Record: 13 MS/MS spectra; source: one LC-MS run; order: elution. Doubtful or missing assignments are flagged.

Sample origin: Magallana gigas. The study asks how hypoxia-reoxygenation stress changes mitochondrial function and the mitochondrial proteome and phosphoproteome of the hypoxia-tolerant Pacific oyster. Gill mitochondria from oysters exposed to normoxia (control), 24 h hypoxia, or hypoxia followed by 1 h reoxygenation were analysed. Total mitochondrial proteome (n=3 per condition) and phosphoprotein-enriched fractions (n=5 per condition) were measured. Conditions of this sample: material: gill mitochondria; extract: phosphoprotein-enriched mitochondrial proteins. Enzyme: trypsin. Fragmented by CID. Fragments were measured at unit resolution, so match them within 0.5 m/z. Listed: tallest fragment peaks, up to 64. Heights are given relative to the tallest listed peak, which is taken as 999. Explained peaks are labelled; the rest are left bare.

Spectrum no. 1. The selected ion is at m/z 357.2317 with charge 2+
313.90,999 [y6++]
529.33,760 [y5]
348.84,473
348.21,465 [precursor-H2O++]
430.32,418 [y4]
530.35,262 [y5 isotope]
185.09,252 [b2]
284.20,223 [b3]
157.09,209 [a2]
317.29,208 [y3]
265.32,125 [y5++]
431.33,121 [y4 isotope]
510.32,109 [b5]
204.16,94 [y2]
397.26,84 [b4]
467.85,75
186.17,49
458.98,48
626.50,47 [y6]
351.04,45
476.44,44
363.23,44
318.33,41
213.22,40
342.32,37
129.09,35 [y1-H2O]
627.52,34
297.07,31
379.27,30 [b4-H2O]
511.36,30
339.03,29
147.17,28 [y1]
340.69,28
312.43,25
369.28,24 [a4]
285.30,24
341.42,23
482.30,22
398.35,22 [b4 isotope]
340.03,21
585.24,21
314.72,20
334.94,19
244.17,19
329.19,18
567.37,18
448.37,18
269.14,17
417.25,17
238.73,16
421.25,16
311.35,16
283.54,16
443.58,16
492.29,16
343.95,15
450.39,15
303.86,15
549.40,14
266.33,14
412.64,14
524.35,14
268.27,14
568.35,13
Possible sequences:
1. SPVILGK | almost certain
Order taken from the database: none

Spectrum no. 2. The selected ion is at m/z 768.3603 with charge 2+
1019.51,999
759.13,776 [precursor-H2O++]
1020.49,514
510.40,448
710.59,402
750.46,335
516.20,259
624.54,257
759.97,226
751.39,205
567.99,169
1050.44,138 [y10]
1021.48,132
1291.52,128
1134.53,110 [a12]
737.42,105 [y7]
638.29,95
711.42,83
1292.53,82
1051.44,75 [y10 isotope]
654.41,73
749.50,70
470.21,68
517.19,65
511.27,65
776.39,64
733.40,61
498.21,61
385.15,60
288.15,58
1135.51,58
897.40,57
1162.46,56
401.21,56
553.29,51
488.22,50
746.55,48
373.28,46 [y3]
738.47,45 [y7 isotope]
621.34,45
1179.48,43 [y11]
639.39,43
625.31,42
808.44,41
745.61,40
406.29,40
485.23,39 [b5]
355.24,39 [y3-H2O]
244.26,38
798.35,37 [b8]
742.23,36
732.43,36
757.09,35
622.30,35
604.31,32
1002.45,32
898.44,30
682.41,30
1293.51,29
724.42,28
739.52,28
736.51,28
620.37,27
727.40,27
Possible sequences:
1. GQGIEPESSGGYTPR picked at isotope +1 | about even

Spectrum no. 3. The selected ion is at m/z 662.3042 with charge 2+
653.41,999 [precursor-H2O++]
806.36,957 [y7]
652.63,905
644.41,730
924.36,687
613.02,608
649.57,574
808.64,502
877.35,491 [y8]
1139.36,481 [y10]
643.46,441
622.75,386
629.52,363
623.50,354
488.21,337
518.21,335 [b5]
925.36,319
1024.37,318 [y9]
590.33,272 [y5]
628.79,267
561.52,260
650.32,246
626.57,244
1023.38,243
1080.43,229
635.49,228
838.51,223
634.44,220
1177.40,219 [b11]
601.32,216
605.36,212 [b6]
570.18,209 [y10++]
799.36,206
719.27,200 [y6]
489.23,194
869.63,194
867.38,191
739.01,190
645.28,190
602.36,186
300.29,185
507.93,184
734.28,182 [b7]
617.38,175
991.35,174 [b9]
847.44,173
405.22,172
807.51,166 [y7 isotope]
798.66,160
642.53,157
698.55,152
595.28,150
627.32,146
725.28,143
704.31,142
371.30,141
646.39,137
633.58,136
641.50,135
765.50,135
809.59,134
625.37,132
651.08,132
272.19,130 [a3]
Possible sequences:
1. AIDFASEQEN[+0.9840]AK | highly likely
2. AIDFASEQ[+0.9840]ENAK | less likely
Order taken from the database: A1-I2, Q8-E9, N10-A11

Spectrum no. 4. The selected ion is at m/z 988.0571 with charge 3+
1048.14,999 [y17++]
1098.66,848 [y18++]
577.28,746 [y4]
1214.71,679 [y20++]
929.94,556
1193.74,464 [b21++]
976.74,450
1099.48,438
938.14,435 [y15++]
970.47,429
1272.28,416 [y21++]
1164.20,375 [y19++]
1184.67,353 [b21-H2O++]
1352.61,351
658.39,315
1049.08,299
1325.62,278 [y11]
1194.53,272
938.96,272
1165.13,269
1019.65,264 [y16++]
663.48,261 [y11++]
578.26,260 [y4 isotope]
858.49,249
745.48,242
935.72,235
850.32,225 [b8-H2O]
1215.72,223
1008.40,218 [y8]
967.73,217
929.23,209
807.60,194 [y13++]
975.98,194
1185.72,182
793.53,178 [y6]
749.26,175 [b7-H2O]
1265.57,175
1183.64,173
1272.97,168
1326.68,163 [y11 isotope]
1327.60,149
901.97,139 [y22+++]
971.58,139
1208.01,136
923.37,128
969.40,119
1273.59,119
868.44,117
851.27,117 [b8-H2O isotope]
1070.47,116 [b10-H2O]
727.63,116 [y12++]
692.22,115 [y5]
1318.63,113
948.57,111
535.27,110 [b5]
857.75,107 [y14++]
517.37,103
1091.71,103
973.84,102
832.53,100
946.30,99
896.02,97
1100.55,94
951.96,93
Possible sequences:
1. TGTC[+57.0215]DTMTGYC[+57.0215]TC[+57.0215]KPGYSQTDPMC[+57.0215]R[+14.0157] | about even
2. TGTC[+57.0215]DTMTGYC[+57.0215]TC[+57.0215]KPGYSQTD[+14.0157]PMC[+57.0215]R | less likely
From protein: Neurogenic locus Notch protein (CGI_10004834, K1S0U1)

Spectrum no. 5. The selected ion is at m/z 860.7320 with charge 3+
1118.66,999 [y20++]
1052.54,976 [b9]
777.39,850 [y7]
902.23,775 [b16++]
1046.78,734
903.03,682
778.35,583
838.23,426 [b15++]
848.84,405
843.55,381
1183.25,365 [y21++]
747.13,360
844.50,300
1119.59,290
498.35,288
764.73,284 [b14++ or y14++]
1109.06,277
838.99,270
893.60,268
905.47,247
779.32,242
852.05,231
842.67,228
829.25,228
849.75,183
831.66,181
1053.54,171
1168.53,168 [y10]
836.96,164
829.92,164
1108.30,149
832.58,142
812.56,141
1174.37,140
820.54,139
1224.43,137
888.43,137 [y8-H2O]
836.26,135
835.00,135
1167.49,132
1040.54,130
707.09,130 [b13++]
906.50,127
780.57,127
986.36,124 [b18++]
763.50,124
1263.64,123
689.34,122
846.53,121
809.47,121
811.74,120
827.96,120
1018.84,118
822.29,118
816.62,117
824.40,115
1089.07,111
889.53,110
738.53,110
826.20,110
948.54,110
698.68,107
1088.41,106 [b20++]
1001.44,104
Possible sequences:
1. SQEPEERPVTSTADFQ[+0.9840]PAGFEEK | about even
2. SQEPEER[+0.9840]PVTSTADFQPAGFEEK | less likely

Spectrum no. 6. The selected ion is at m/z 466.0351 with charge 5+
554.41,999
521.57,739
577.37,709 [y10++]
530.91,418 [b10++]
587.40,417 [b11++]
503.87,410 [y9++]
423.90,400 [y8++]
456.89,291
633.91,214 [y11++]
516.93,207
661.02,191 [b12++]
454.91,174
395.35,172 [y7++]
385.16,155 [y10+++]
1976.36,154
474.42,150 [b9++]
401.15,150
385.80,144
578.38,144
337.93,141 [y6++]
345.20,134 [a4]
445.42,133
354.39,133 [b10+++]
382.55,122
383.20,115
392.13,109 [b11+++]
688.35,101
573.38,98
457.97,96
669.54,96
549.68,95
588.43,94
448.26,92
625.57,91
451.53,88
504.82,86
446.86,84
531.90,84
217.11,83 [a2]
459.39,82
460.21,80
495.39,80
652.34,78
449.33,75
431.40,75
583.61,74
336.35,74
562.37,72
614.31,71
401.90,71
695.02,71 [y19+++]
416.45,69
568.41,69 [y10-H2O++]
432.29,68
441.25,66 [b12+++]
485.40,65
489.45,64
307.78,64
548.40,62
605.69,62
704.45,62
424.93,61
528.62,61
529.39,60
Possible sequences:
1. LMGAPKPHDIIFC[+57.0215]GN[+0.9840]GGYIHK | more likely than not

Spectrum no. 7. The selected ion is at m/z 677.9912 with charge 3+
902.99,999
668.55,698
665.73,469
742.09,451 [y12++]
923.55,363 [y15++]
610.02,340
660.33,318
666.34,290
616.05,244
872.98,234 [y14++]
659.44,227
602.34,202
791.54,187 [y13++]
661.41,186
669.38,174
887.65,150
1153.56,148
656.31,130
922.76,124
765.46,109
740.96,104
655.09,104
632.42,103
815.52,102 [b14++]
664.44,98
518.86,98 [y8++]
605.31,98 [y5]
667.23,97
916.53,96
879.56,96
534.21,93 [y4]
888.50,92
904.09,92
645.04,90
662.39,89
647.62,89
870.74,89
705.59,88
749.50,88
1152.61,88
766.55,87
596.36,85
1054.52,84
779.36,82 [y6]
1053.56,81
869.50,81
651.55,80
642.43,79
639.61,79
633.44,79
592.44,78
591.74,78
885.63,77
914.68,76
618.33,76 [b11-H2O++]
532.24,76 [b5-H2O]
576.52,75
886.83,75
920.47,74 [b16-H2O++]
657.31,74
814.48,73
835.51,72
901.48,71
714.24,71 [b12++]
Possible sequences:
1. GETYVPHLVEQC[+71.0371]AMEVR | more likely than not

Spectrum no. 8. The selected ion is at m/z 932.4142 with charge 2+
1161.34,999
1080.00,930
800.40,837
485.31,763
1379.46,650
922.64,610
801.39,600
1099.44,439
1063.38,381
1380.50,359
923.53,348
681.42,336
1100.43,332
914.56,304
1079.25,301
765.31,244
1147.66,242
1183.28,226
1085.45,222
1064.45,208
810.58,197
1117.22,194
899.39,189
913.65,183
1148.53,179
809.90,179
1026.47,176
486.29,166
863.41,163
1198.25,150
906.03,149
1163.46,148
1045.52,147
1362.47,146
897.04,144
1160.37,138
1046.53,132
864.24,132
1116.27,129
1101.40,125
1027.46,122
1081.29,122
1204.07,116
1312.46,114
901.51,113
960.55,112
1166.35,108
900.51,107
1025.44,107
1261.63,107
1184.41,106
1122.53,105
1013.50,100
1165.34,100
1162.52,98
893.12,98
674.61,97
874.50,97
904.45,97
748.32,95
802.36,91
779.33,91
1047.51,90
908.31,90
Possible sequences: no peptide assigned

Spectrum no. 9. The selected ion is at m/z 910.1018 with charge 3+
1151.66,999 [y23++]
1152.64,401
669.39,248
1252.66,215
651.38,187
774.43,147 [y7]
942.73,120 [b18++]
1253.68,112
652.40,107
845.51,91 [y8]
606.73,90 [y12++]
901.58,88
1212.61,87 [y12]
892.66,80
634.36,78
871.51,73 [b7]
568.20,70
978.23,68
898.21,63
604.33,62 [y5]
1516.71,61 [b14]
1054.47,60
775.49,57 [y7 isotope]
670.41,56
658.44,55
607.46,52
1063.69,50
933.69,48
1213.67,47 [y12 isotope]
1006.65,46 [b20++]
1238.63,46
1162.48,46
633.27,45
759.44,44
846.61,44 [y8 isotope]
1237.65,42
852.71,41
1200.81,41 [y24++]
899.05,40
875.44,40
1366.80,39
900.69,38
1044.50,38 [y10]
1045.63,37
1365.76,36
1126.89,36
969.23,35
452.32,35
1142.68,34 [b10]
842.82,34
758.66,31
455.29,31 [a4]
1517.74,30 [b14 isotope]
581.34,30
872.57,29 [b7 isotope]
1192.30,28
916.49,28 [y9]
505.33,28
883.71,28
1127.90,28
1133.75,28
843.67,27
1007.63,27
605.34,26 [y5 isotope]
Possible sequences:
1. [+57.0215]-DRPGQFIGTIDDGSPAQAAGLQEGDR | about even

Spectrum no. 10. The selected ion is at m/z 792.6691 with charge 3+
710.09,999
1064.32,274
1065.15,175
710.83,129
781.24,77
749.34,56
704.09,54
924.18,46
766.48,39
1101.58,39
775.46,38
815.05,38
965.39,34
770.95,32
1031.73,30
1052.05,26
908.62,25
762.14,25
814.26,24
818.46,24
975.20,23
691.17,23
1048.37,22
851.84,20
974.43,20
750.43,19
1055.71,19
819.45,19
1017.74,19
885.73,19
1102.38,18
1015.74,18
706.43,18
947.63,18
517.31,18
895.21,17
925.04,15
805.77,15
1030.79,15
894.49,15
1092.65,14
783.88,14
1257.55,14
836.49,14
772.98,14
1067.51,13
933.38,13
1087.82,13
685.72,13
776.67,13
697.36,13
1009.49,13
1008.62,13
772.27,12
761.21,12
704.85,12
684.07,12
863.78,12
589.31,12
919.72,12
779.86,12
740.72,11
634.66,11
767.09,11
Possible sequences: unknown

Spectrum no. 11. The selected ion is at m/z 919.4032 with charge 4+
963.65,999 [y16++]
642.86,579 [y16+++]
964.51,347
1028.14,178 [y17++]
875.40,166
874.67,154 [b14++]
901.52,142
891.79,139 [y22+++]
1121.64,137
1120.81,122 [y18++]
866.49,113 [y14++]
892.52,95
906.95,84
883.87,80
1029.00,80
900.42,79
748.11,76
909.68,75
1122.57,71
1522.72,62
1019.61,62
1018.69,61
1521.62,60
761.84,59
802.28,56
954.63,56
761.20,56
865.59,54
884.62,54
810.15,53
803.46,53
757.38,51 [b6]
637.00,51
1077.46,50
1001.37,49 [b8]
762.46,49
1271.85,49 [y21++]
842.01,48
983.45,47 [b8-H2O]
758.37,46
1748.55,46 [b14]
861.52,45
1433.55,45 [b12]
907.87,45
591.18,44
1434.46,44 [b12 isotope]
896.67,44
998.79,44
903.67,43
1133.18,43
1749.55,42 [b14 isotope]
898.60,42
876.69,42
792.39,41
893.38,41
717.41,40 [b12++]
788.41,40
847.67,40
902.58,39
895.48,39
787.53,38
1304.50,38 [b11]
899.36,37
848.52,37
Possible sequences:
1. KPDDWDDEMDGEWEPPQIDNPEYKGEWKPK picked at isotope +1 | about even
2. KPDDWDDEMDGEWEPPQ[+0.9840]IDNPEYKGEWKPK | less likely
3. KPDDWDDEMDGEWEPPQIDN[+0.9840]PEYKGEWKPK | less likely

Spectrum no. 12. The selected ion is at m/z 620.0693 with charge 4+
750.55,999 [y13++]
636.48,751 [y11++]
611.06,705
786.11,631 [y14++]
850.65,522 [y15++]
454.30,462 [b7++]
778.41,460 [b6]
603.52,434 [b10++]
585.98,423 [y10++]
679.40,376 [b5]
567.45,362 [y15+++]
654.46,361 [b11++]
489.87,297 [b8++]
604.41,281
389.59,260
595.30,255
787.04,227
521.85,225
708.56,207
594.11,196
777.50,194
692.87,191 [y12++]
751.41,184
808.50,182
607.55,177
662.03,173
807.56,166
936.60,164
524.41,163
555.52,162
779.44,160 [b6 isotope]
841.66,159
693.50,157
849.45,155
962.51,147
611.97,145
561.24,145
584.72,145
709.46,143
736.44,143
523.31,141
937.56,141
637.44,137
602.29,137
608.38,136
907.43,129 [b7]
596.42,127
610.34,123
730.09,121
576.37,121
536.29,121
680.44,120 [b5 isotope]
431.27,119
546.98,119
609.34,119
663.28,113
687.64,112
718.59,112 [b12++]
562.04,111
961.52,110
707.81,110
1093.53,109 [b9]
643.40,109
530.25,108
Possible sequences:
1. [+57.0215]-HELELVEADLTKPESWEPAVK | less likely
2. H[+57.0215]ELELVEADLTKPESWEPAVK | less likely

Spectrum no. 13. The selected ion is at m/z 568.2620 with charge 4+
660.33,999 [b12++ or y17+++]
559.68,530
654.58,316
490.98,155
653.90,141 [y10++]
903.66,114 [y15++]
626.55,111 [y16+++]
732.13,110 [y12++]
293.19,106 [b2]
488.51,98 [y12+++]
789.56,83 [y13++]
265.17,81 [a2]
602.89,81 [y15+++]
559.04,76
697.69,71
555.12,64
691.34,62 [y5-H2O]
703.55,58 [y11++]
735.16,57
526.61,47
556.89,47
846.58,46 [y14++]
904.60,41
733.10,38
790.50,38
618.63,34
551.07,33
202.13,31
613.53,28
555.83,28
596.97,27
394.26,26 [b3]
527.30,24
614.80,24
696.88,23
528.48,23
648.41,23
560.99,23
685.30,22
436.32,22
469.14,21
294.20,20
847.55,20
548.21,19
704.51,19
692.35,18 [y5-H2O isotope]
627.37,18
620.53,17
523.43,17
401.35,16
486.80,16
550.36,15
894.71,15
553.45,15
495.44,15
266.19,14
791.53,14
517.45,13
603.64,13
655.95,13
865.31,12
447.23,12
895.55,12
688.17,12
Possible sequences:
1. YETANNN[+0.9840]GVAHFLEHMFFK | highly likely
Order taken from the database: Y1-E2, A10-K19